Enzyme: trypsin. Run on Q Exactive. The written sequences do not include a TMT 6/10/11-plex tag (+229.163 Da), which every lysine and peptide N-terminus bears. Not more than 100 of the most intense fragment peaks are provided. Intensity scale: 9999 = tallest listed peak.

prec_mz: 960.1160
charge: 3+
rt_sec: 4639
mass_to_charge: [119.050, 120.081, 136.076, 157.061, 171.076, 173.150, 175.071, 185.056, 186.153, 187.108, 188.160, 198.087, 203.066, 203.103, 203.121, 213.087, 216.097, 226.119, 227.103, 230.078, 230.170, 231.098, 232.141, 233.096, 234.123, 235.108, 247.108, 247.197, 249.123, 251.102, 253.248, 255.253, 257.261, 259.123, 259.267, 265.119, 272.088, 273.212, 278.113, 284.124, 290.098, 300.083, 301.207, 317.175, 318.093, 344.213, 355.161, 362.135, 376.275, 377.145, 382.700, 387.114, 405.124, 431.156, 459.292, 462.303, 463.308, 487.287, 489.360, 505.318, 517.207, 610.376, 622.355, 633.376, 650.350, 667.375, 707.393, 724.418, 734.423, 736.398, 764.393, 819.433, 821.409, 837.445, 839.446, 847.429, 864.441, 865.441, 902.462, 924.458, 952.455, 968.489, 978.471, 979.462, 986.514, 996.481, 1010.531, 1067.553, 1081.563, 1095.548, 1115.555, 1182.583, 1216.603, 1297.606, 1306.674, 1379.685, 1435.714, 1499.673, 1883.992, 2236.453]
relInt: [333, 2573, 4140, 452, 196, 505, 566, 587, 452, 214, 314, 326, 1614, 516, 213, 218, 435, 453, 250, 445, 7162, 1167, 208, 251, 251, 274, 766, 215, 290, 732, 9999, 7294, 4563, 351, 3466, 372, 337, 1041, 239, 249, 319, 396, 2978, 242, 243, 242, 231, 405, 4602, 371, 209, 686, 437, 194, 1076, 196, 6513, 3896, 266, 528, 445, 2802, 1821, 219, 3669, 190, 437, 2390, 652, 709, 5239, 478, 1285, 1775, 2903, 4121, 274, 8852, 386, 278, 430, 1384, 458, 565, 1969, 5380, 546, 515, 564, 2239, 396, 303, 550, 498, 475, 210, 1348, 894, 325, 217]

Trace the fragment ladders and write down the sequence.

The precursor appears at m/z 960.1160 with charge 3+; its neutral mass is 2877.326 Da.

y fragments, read from the C-terminus, starting with one water and one proton (19.018):
y1 376.275: +357.257 = K(+229.16)
y2 463.308: +87.033 = S
y3 610.376: +147.068 = F
y4 724.418: +114.042 = N
y5 839.446: +115.028 = D
y6 986.514: +147.068 = F
y7 1115.555: +129.041 = E
y8 1216.603: +101.048 = T
Last y ion to whole peptide (MH+): 1661.73 = a gap (residues unknown)

b ladder, read from the N-terminal end, beginning with a proton (1.007):
b1 301.207: +300.200 = A with the terminal +229.16
b2 487.287: +186.080 = W
b3 650.350: +163.063 = Y
b4 764.393: +114.043 = N
b5 865.441: +101.048 = T
b6 996.481: +131.040 = M
b7 1095.548: +99.067 = V
b8 1182.583: +87.035 = S
b9 1297.606: +115.023 = D
b11 1499.673: +202.067 = a gap, perhaps A + M, or C + V, or D + S

Across the two ladders, b 1499.673 to the complement of y 1216.603: 163.06 = Y

Putting the steps together: AWYNTMVSD<202.067>YTEFDNFSK. This is not a full sequence.

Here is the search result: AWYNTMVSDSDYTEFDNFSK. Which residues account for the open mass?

202.067: SD, 202.059 by calculation
The peptide's calculated mass is 2877.321 Da.

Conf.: confident, 99%
Peak assignments:
- immonium F, 120.08
- immonium Y, 136.08
- int. SD-CO, 175.07
- int. SD-H2O, 185.06
- int. VS, 187.11
- int. NT-H2O, 198.09
- int. SD, 203.07
- int. TE-CO, 203.10
- int. TE-H2O, 213.09
- int. NT, 216.10
- int. DN, 230.08
- whole tag, 230.17
- int. TE, 231.10
- int. TM, 233.10
- int. FS, 235.11
- int. YT-H2O, 247.11
- int. YT, 265.12
- int. SDS-H2O, 272.09
- a1, 273.21
- int. YN, 278.11
- int. SDS, 290.10
- int. DSD-H2O, 300.08
- b1, 301.21
- int. DSD, 318.09
- y1, 376.28
- int. FDN, 377.15
- int. SDSD, 405.12
- a2, 459.29
- y2, 463.31
- b2, 487.29
- y3, 610.38
- a3, 622.36
- b3, 650.35
- y4-NH3, 707.39
- y4, 724.42
- a4, 736.40
- b4, 764.39
- a5, 837.45
- y5, 839.45
- b5-H2O, 847.43
- b5, 865.44
- a6, 968.49
- b6-H2O, 978.47
- b6-NH3, 979.46
- y6, 986.51
- b6, 996.48
- a7, 1067.55
- b7, 1095.55
- y7, 1115.56
- b8, 1182.58
- y8, 1216.60
- b9, 1297.61
- b11, 1499.67